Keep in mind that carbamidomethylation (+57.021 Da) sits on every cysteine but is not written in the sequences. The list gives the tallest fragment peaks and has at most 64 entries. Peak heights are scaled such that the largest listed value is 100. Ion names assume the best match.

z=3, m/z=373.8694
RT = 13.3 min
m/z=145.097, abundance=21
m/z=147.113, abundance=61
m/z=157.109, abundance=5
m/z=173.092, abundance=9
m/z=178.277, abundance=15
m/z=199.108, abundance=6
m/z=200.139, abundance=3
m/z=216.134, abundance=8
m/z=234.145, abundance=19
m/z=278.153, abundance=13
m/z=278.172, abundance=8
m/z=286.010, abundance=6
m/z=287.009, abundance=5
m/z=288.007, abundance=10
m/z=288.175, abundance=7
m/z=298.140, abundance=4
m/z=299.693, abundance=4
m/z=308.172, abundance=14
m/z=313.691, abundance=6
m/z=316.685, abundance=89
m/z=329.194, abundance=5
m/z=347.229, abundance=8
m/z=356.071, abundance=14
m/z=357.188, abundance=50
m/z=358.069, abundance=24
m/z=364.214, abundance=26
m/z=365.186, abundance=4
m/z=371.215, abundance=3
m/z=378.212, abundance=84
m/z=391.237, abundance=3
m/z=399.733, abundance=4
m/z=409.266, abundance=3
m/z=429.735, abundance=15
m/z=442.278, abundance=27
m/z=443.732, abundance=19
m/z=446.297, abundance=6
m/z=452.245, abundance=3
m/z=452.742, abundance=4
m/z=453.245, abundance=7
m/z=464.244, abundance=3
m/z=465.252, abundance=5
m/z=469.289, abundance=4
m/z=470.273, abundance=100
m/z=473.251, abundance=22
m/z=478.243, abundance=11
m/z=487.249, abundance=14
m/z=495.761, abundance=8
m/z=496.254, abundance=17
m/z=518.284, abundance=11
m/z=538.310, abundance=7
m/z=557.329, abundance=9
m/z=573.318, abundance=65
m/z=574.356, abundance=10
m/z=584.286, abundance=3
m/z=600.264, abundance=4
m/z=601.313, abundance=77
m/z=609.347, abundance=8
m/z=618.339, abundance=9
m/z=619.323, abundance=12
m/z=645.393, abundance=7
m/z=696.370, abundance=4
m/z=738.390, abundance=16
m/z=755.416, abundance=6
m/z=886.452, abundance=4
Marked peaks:
147.11	y1
157.11	b2 2+
216.13	y2-H2O
234.15	y2
278.17	b4 2+
313.69	b5 2+
365.19	y3
378.21	b6 2+
409.27	b3-NH3
443.73	b7 2+
470.27	internal-RLEA
478.24	b8-H2O 2+
487.25	b8 2+
538.31	b4-NH3
609.35	b5-NH3
738.39	b6-NH3
755.42	b6
886.45	b7
Shortlist: {"RRLEAEMSK": "99%"}
Modifications: none | Elemental formula: C45H82N16O15S | Monoisotopic mass: 1118.5866 Da | Mass error: -0.2 ppm | Backbone bonds with an ion: 6 of 8 | Organism: Homo sapiens | Neutral mass: 1118.586 Da | Order taken from the database: L3-E4

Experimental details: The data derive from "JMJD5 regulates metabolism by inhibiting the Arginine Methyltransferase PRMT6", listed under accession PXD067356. Organisms in this study: Homo sapiens and Mus musculus. Sample conditions: genotype: JMJD5 catalytically dead mutant. Peptides were generated by digestion with trypsin. These are HCD spectra acquired on Orbitrap Fusion Lumos.